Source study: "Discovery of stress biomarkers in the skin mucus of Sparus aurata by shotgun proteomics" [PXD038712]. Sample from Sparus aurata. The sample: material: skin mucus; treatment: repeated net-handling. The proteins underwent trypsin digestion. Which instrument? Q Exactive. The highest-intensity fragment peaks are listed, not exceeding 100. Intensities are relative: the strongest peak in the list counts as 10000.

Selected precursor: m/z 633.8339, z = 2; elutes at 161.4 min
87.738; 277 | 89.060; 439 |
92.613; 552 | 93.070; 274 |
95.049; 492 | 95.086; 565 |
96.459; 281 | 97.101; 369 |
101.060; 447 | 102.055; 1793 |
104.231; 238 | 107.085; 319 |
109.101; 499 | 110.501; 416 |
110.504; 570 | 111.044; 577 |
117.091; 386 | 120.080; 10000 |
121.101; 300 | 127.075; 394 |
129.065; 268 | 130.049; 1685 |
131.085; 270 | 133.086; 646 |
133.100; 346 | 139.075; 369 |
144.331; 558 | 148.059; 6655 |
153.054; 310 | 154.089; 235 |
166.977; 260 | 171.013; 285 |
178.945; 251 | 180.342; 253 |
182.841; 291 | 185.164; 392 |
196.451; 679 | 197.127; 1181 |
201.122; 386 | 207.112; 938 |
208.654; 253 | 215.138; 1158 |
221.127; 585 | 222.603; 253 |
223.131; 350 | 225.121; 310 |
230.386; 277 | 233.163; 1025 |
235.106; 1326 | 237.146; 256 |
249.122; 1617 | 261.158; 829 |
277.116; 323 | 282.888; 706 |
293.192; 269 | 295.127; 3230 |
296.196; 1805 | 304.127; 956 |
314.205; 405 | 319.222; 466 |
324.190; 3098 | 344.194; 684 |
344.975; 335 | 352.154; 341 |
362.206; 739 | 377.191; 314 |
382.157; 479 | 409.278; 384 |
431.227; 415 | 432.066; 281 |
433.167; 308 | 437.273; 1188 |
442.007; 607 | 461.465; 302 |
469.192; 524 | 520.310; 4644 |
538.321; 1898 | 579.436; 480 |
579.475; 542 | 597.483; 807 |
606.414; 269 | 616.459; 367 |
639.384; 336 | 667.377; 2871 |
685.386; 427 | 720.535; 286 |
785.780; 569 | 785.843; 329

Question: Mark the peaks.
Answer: 148.059 y1 | 295.127 y2 | 382.157 y3 | 469.192 y4 | 225.121 b2 | 324.190 b3 | 437.273 b4 | 538.321 b5 | 685.386 b6 | 130.049 y1-18 | 277.116 y2-18 | 207.112 b2-18 | 520.310 b5-18 | 667.377 b6-18 | 197.127 a2 | 296.196 a3 | 409.278 a4 | 201.122 LS internal | 215.138 LT internal | 221.127 TF-28 internal | 233.163 FL-28 internal | 235.106 SF internal | 249.122 TF internal | 261.158 FL internal | 314.205 VLT internal | 344.194 LTF-18 internal | 362.206 LTF internal | 102.055 E immonium | 120.080 F immonium

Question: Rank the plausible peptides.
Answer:
1. [Gln->pyro-Glu]-QIVLTFLSSFE (confident, 99%)

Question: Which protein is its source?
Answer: ATP synthase subunit alpha (ATP5A1, A0A0F6MX10), residues 541 to 551; the same sequence is also encoded elsewhere (other genes: 1).

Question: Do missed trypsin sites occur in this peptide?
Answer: Missed sites: 0.

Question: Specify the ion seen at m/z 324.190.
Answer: m/z 324.190 is labelled b3, which refers to the first 3 residues (QIV), charge 1+.